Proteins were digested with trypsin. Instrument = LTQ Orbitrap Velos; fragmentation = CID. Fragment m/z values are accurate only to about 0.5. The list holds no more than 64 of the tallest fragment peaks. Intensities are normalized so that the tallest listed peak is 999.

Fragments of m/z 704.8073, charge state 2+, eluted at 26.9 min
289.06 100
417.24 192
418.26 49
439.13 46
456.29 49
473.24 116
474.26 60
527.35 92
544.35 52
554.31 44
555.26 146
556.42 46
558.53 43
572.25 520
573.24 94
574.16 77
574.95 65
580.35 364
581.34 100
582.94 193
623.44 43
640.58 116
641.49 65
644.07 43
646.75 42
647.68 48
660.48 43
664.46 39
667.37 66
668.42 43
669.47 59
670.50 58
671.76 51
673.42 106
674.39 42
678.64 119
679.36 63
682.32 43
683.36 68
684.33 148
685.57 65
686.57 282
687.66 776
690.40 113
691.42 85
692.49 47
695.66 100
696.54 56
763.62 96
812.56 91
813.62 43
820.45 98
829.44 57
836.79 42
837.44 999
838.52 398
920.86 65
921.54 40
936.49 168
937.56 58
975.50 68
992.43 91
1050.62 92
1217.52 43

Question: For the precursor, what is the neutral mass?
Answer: 1407.600 Da; that is (m/z − 1.00728) times 2.

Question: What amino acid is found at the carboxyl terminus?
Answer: R (arginine).

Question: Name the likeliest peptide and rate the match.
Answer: DENNVEQYQNR
Match confidence: confident

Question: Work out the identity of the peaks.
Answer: y2 at 289.06 | y3 at 417.24 | y4 at 580.35 | y6 at 837.44 | y7 at 936.49 | y8 at 1050.62 | y9^2+ at 582.94 | b4 at 473.24 | b5 at 572.25 | b7 at 829.44 | b8 at 992.43 | y5-H2O at 690.40 | y6-NH3 at 820.45 | b4-NH3 at 456.29 | b5-H2O at 554.31 | b5-NH3 at 555.26 | b6-H2O at 683.36 | b6-NH3 at 684.33 | b8-NH3 at 975.50 | b10-NH3 at 1217.52 | a5 at 544.35 | prec-H2O^2+ at 695.66 | y3 M+1 at 418.26 | b5-NH3 M+1 at 556.42 | b5 M+1 at 573.24 | y4 M+1 at 581.34 | y6 M+1 at 838.52 | y7 M+1 at 937.56